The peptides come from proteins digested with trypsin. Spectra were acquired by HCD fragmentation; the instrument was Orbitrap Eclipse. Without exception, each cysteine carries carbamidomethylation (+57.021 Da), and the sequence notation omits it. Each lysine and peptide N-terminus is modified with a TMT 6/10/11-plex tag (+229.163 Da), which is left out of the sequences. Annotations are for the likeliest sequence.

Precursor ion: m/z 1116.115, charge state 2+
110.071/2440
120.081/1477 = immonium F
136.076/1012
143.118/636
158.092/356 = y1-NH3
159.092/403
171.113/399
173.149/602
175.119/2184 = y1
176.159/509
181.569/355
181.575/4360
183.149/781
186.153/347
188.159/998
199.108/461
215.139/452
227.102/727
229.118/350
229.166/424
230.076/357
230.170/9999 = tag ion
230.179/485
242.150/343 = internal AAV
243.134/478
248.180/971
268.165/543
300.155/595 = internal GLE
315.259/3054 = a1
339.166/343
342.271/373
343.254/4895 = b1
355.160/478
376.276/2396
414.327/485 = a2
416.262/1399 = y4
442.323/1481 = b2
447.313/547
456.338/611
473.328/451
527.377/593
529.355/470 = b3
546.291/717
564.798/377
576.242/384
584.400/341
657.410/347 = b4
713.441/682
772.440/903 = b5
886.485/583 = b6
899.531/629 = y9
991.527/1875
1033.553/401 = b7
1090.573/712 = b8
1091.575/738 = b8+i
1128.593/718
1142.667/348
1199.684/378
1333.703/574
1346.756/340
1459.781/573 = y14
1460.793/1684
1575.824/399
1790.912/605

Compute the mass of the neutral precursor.
Neutral mass = 2 × (m/z − 1.00728) = 2230.215 Da.

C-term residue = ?
Arginine, R.

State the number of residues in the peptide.
The peptide has 19 residues.

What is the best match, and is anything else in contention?
LVSQDNFGLELAAVEAAVR (99%)

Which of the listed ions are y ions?
y1, y4, y9 and y14.

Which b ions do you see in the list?
b1, b2, b3, b4, b5, b6, b7 and b8.

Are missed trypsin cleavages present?
No missed sites.

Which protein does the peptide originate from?
Spectrin beta chain (Sptbn2, Q68FG2), residues 447 to 465.